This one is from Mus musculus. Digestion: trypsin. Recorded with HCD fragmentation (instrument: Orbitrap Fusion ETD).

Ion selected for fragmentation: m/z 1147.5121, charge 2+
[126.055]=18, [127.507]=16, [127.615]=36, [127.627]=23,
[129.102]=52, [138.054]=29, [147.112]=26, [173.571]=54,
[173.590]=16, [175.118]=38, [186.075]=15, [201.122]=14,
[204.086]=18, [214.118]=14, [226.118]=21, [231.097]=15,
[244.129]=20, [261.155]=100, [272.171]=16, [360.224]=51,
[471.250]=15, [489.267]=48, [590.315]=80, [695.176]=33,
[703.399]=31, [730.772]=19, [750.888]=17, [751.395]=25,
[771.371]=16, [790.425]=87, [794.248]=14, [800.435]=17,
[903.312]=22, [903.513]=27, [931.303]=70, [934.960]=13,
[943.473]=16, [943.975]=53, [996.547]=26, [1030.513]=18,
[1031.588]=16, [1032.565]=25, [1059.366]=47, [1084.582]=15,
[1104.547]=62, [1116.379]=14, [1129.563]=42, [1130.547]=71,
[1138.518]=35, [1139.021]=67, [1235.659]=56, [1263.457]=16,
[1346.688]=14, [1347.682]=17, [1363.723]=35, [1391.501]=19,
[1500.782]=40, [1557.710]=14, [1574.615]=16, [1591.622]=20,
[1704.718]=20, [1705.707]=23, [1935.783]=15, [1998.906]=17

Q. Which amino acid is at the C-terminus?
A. K, that is, lysine.

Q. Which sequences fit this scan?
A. C[Methylthio]SGN[Deamidated]GGGDVHQGFQSLLTEVNK [probable]

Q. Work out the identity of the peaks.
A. y2 261.155; y5 590.315; b10 931.303; prec-NH3^2+ 1139.021; y11 1235.659; y1-H2O 129.102; y3 360.224; y4 489.267; b11 1059.366; y13 1500.782; y12 1363.723; prec-H2O^2+ 1138.518; b8 695.176; y6 703.399; y8 903.513; y1 147.112; y13^2+ 13C 751.395; b17 13C 1705.707; a10 903.312; b16 1591.622; y2-NH3 244.129; b17 1704.718; b15-H2O^2+ 730.772; b14 1391.501; y12-NH3 13C 1347.682; y13^2+ 750.888; y14^2+ 800.435; b16-NH3 1574.615; b13 1263.457; y18^2+ 943.473; y9 1031.588; y4-H2O 471.250; internal-TE 231.097; internal-VN 214.118; b9 794.248; b12 1116.379; internal-SL 201.122; y12-NH3 1346.688; y18-NH3^2+ 934.960

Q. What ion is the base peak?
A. m/z 261.155 corresponds to y2, i.e. the last 2 residues (NK), charge 1+.

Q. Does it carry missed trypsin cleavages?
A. None present.

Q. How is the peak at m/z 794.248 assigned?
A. The peak at m/z 794.248 is the ion b9, which here means the first 9 residues (CSGNGGGDV), charge 1+.

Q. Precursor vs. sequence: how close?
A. With a calculated m/z of 1147.5124, the error comes to -0.3 ppm.